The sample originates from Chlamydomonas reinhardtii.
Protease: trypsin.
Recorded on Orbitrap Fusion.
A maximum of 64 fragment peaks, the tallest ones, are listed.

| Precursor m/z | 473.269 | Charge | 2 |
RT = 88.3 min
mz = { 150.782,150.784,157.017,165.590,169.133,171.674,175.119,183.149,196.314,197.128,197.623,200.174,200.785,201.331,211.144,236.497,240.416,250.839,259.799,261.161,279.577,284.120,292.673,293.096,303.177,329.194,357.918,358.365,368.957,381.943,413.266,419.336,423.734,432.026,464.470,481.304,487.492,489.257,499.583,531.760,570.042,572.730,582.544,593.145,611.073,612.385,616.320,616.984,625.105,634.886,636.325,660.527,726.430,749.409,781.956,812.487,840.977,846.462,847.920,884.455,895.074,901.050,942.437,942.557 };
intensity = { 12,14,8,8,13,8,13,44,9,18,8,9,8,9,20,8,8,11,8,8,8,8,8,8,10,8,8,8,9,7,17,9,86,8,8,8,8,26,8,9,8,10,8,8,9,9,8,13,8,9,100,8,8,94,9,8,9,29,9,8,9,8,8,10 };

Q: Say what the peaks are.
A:
175.119,y1
303.177,y2
489.257,y3
636.325,y4
749.409,y5
846.462,y6
423.734,y6(2+)
197.128,b2
169.133,a2
183.149,internal PL-CO
211.144,internal PL
261.161,internal LF

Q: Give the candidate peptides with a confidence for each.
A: VPLFWQR (0.99)

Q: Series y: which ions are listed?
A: y1, y2, y3, y4, y5 and y6.